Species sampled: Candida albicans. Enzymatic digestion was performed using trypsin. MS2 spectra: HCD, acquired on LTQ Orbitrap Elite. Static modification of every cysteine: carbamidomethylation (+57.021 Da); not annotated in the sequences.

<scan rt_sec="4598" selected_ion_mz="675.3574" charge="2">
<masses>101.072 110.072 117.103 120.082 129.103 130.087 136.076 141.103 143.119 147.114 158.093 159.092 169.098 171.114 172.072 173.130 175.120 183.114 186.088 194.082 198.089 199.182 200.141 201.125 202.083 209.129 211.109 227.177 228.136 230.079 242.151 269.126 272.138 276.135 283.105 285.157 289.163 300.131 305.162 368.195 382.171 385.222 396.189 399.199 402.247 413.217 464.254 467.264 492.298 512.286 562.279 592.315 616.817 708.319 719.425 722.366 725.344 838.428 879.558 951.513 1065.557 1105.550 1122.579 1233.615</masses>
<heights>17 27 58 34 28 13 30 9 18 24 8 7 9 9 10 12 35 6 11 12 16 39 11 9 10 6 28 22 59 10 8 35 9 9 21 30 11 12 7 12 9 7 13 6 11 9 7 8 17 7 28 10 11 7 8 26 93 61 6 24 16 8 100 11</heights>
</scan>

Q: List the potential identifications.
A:
1. VQGNLIYCLNR	0.99

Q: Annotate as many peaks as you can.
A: 101.07 is Q immonium | 136.08 is Y immonium | 158.09 is y(1)-NH3 | 172.07 is int. GN | 175.12 is y(1) | 186.09 is int. QG | 199.18 is int. LI-CO | 200.14 is a(2) | 211.11 is b(2)-NH3 | 227.18 is int. LI | 228.14 is b(2) | 272.14 is y(2)-NH3 | 285.16 is b(3) | 289.16 is y(2) | 300.13 is int. QGN | 382.17 is b(4)-NH3 | 385.22 is y(3)-NH3 | 399.20 is b(4) | 402.25 is y(3) | 413.22 is int. QGNL | 512.29 is b(5) | 562.28 is y(4) | 708.32 is y(5)-NH3 | 725.34 is y(5) | 838.43 is y(6) | 951.51 is y(7) | 1065.56 is y(8) | 1105.55 is y(9)-NH3 | 1122.58 is y(9) | 1233.62 is y(10)-NH3

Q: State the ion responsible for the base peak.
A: It is y(9) at m/z 1122.579: the last 9 residues (GNLIYCLNR), charge 1+.

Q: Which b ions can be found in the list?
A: b2, b3, b4 and b5.

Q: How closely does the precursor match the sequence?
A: theoretical_mz=675.3534; error=+6.0 ppm.

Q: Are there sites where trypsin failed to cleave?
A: None present.